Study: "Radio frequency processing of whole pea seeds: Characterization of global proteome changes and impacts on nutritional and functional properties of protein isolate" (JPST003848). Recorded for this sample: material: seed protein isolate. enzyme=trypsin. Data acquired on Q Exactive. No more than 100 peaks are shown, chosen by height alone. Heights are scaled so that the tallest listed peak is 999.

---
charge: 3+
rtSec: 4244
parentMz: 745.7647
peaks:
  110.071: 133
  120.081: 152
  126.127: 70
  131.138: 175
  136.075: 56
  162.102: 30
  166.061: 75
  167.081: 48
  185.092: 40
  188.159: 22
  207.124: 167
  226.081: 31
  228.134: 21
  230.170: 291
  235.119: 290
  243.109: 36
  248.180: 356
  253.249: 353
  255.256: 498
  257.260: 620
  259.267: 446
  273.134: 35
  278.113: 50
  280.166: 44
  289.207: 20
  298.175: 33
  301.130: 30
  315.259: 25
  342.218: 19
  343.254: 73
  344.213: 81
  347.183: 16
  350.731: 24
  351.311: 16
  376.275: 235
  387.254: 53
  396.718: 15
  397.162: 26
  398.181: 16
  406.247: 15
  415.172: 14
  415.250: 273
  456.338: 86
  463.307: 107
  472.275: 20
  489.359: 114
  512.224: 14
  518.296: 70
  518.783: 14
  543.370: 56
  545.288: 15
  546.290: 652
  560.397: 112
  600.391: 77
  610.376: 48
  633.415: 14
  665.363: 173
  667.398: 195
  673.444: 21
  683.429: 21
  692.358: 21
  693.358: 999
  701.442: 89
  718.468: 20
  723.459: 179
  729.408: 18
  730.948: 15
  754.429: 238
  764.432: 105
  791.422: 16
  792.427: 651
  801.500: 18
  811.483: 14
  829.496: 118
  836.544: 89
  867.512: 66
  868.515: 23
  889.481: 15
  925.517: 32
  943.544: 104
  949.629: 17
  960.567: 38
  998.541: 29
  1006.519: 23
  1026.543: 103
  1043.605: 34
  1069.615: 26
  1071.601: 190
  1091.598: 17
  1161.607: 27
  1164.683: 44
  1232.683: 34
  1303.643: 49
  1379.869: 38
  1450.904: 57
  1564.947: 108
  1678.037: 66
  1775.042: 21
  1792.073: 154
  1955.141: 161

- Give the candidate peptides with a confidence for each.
  [TMT6plex]-LLSGTQNQPSLLSGFSK[TMT6plex] - 99%

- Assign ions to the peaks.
  120.081 immonium F; 126.127 reporter ion; 131.138 reporter ion; 230.170 cleaved tag; 315.259 a1; 343.254 b1; 376.275 y1; 456.338 b2; 463.307 y2; 543.370 b3; 600.391 b4; 610.376 y3; 667.398 y4; 673.444 a5; 683.429 b5-H2O; 701.442 b5; 754.429 y5; 801.500 a6; 811.483 b6-H2O; 829.496 b6; 867.512 y6; 868.515 y6 M+1; 943.544 b7; 1043.605 a8; 1071.601 b8; 1164.683 y9

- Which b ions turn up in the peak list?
  b1, b2, b3, b4, b5, b6, b7 and b8.